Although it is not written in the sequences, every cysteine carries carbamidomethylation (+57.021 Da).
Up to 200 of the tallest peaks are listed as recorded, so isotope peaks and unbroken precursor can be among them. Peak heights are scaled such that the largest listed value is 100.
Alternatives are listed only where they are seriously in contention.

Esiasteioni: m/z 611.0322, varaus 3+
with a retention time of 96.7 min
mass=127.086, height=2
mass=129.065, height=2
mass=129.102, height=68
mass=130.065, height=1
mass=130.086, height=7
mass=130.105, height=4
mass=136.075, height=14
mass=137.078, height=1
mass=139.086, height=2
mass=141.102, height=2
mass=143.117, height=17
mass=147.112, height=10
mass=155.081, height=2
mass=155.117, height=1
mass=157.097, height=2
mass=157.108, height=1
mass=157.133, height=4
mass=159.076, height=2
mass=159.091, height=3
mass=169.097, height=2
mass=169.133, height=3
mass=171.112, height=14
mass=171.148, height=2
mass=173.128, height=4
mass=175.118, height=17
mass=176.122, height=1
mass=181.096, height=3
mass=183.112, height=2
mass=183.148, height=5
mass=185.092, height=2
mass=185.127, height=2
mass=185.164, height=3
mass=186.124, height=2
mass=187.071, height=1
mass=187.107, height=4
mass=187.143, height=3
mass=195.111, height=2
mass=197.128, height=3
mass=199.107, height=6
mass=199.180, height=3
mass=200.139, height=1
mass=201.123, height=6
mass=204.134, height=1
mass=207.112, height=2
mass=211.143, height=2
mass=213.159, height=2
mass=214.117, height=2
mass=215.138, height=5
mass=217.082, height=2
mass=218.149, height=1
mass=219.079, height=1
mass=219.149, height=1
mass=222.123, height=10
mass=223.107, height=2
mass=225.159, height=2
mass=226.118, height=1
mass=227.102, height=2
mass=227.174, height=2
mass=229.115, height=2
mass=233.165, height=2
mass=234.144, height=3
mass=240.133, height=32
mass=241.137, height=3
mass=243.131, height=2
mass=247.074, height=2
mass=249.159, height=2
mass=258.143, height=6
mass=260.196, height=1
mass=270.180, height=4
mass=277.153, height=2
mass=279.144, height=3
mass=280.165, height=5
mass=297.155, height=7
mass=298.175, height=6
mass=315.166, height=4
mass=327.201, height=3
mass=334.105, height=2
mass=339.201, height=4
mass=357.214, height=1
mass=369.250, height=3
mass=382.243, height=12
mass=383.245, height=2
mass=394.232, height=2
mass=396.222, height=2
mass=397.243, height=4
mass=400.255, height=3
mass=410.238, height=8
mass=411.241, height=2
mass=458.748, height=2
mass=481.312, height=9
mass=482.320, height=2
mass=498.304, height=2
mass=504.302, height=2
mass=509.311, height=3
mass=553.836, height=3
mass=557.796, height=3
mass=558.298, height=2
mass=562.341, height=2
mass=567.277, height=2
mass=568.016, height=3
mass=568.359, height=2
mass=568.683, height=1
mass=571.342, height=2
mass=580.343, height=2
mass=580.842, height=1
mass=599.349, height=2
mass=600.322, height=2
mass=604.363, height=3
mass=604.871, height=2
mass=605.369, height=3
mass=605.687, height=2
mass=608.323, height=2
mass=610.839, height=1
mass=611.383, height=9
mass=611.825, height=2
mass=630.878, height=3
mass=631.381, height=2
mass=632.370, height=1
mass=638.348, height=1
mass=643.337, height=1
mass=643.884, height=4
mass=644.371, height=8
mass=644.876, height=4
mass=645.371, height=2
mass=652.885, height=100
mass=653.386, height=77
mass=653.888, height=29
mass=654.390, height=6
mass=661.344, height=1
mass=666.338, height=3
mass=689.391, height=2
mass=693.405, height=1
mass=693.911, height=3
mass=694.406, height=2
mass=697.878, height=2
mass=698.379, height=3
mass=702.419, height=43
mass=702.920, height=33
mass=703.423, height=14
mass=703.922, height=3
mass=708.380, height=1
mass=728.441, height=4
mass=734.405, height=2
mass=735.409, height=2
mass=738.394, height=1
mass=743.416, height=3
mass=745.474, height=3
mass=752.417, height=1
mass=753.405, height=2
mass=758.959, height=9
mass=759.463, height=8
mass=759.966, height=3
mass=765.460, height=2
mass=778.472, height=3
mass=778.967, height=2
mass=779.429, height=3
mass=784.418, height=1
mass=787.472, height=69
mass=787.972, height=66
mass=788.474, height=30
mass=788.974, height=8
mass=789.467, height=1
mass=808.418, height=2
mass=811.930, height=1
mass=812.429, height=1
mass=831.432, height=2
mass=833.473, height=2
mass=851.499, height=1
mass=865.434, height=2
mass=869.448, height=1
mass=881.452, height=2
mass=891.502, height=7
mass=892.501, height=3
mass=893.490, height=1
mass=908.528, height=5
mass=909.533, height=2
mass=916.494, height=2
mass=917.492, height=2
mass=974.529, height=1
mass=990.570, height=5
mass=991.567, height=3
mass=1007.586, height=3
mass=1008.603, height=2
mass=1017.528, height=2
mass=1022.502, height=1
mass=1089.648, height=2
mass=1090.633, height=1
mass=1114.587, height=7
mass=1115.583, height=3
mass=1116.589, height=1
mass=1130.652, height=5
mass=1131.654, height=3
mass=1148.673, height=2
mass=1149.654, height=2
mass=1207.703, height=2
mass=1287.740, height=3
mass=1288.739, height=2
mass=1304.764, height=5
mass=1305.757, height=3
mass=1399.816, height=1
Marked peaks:
y1+ +R 175.12
y7+ 908.53
y8++ +V 504.30
y9++ +V 553.84
y10+ +T 1207.70
y10++ 604.36
y11+ +P 1304.76
y11++ 652.89
y12++ +V 702.42
y13++ +I 758.96
y14++ +G 787.47
y15+++ +K 568.02
b2+ +EK 258.14
b3+ +G 315.17
y1-H2O+ 157.11
y6-NH3+ 728.44
y7-NH3+ 891.50
y8-NH3+ 990.57
y11-NH3+ 1287.74
y11-H2O++ 643.88
y11-NH3++ 644.37
y12-NH3++ 693.91
y14-H2O++ 778.47
b2-H2O+ 240.13
b3-H2O+ 297.16
b4-H2O+ 410.24
b5-H2O+ 509.31
int(GI-CO) 143.12
int(VP-CO) 169.13
int(GI) 171.11
int(TV-CO) 173.13
int(PT-H2O) 181.10
int(TV-H2O) 183.11
int(IV-CO) 185.16
int(KG) 186.12
int(VP) 197.13
int(PT) 199.11
int(LL-CO) 199.18
int(TV) 201.12
int(IV) 213.16
int(LL) 227.17
int(GIV) 270.18
int(VPT-H2O) 280.17
int(VPT) 298.18
int(VPTV) 397.24
imm. Y 136.08
imm. Y isotope 137.08
y1+ isotope 176.12
b2-H2O+ isotope 241.14
b4-H2O+ isotope 411.24
y11-NH3++ isotope 644.88
y11++ isotope 653.39
y11++ 2nd isotope 653.89
y11++ 3rd isotope 654.39
y12-NH3++ isotope 694.41
y12++ isotope 702.92
y12++ 2nd isotope 703.42
y12++ 3rd isotope 703.92
y13++ isotope 759.46
y13++ 2nd isotope 759.97
y14-H2O++ isotope 778.97
y14++ isotope 787.97
y14++ 2nd isotope 788.47
y14++ 3rd isotope 788.97
y7-NH3+ isotope 892.50
y7+ isotope 909.53
y8-NH3+ isotope 991.57
y11-NH3+ isotope 1288.74
y11+ isotope 1305.76
Proposed peptide: EKGIVPTVVYTSLLRR, probability 0.99
Modified residues: none
Theoretical neutral mass: 1830.0727 Da
Precursor mass error: +1.1 ppm
Matched intensity: 67%
Bonds covered: 10 of 15
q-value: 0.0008

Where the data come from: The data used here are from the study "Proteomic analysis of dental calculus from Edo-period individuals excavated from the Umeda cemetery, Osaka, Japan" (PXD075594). The sample: organism: Homo sapiens; material: dental calculus (archaeological). The proteins had been digested by trypsin. Mass spectrometer Q Exactive Plus, fragmentation HCD.